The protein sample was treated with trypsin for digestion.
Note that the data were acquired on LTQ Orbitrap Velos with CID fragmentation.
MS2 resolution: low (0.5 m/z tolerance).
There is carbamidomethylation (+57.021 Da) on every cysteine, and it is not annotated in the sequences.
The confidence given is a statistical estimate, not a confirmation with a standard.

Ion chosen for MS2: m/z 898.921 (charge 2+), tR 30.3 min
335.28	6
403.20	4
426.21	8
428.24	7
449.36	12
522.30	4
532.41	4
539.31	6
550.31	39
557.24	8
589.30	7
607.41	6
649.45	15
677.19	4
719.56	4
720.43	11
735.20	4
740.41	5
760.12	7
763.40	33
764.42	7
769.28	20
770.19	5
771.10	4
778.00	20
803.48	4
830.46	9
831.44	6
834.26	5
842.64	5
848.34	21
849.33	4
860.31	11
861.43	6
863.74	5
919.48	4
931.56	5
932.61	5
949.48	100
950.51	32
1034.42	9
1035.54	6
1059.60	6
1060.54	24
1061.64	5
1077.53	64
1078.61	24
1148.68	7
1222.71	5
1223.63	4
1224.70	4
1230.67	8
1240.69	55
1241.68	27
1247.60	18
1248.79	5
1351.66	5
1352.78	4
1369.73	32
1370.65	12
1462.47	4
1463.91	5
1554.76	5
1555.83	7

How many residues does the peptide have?
Residues: 16.

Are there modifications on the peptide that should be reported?
None.

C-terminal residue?
Lysine, i.e. K.

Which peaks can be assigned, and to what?
| m/z | ion |
|---|---|
| 335.28 | y(3)+ +STK |
| 449.36 | y(4)+ +N |
| 550.31 | y(5)+ +T |
| 649.45 | y(6)+ +V |
| 763.40 | y(7)+ +N |
| 949.48 | y(9)+ +AD |
| 1077.53 | y(10)+ +Q |
| 1240.69 | y(11)+ +Y |
| 1369.73 | y(12)+ +E |
| 1554.76 | y(14)+ +GQ |
| 778.00 | y(14)++ |
| 842.64 | y(15)++ +E |
| 428.24 | b(4)+ |
| 557.24 | b(5)+ +E |
| 720.43 | b(6)+ +Y |
| 848.34 | b(7)+ +Q |
| 919.48 | b(8)+ +A |
| 1034.42 | b(9)+ +D |
| 1247.60 | b(11)+ +NV |
| 931.56 | y(9)-H2O+ |
| 1059.60 | y(10)-H2O+ |
| 1060.54 | y(10)-NH3+ |
| 1222.71 | y(11)-H2O+ |
| 1351.66 | y(12)-H2O+ |
| 830.46 | b(7)-H2O+ |
| 1230.67 | b(11)-NH3+ |
| 764.42 | y(7)+ isotope |
| 849.33 | b(7)+ isotope |
| 950.51 | y(9)+ isotope |
| 1035.54 | b(9)+ isotope |
| 1061.64 | y(10)-NH3+ isotope |
| 1078.61 | y(10)+ isotope |
| 1241.68 | y(11)+ isotope |
| 1248.79 | b(11)+ isotope |
| 1352.78 | y(12)-H2O+ isotope |
| 1370.65 | y(12)+ isotope |

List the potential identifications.
LEGQEYQADNVTNSTK, almost certain

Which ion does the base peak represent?
The identity of the m/z 949.48 peak is y(9)+: the last 9 residues (ADNVTNSTK), charge 1+.

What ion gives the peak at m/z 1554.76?
mz=1554.76; ion=y(14)+; description=the last 14 residues (GQEYQADNVTNSTK), charge 1+

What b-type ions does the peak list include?
b4, b5, b6, b7, b8, b9 and b11.

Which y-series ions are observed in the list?
y3, y4, y5, y6, y7, y9, y10, y11, y12, y14 and y15.